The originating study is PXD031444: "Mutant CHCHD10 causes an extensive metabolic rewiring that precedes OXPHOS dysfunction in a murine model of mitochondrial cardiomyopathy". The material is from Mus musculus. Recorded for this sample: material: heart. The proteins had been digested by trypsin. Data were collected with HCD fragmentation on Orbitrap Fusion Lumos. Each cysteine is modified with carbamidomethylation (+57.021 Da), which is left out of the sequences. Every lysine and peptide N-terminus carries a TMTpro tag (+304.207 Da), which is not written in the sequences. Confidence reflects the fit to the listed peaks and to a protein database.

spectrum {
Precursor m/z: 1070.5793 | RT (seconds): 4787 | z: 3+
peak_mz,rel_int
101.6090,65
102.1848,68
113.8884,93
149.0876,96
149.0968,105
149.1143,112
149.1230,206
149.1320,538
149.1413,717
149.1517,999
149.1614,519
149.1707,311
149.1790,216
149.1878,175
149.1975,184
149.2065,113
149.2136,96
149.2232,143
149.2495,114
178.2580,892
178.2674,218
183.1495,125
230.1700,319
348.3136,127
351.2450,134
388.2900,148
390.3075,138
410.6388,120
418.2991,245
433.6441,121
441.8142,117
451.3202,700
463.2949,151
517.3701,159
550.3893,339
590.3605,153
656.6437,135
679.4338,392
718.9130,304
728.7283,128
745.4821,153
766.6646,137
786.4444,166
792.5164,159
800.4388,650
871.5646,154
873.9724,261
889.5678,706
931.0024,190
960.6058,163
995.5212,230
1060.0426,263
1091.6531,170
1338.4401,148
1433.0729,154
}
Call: WKAANEAGYFNEEMAPIEVK 99%
Modified residues: only the fixed ones; Formula: C128[13C]21H228N28[15N]6O41S; Error: +3.5 ppm; Protein match: 3-ketoacyl-CoA thiolase, mitochondrial (Acaa2, Q8BWT1); Residues: 190-209; Precursor neutral mass: 3208.716 Da; Residues the ladder does not order: W1-N5, E6-G8
Peak annotations:
889.57	y5+
451.32	y1+
800.44	b9++
679.43	y3+
550.39	y2+
718.91	b8++
1060.04	b13++
873.97	b10++
995.52	b12++
931.00	b11++
1091.65	y7+
960.61	y6+
792.52	y4+
871.56	y5-H2O+
590.36	b5++
463.29	a1+